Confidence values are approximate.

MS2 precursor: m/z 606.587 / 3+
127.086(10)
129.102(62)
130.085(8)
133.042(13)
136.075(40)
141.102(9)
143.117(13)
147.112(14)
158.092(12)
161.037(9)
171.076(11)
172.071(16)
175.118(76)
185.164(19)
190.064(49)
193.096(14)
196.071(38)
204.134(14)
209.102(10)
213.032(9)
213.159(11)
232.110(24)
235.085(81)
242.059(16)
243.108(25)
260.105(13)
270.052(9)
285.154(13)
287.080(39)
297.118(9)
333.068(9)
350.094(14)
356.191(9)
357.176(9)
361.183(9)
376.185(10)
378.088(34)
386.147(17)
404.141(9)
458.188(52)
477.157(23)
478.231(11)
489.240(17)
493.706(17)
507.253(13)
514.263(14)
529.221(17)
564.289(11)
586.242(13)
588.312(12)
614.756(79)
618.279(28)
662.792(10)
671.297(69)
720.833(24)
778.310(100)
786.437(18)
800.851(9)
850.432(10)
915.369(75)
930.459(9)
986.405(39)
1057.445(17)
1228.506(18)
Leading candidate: (cam)-C(cam)C(cam)VLGNAAHC(cam)EQADR (high, 90%)
Elemental formula: C69H112N26O26S3
Explained intensity: 63%
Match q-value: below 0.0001
Precursor neutral mass: 1816.739 Da
Ions assigned: 133.042 = imm. C(cam), 158.092 = y1-NH3, 172.071 = GN internal, 175.118 = y1, 185.164 = VL-CO internal, 190.064 = a1, 209.102 = AH internal, 213.159 = VL internal, 232.110 = C(cam)V-CO internal, 243.108 = GNA internal, 260.105 = C(cam)V internal, 285.154 = LGN internal, 350.094 = a2, 356.191 = LGNA internal, 361.183 = y3, 378.088 = b2, 458.188 = y7(2+), 477.157 = b3, 489.240 = y4, 493.706 = y8(2+), 529.221 = y9(2+), 586.242 = y10(2+), 614.756 = y11(2+), 618.279 = y5, 662.792 = y12-NH3(2+), 671.297 = y12(2+), 720.833 = y13(2+), 778.310 = y6, 800.851 = y14(2+), 915.369 = y7, 986.405 = y8, 1057.445 = y9, 1228.506 = y11

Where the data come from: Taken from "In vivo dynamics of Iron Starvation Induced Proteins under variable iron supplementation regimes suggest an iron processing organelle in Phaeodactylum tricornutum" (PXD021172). Taxonomy: Phaeodactylum tricornutum. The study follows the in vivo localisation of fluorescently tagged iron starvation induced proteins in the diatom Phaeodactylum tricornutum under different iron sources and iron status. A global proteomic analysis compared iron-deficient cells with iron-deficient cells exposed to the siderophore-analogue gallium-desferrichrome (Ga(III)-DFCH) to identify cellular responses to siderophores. Recorded for this sample: material: cells. Enzymatic digestion was performed using trypsin. MS used: Q Exactive Plus.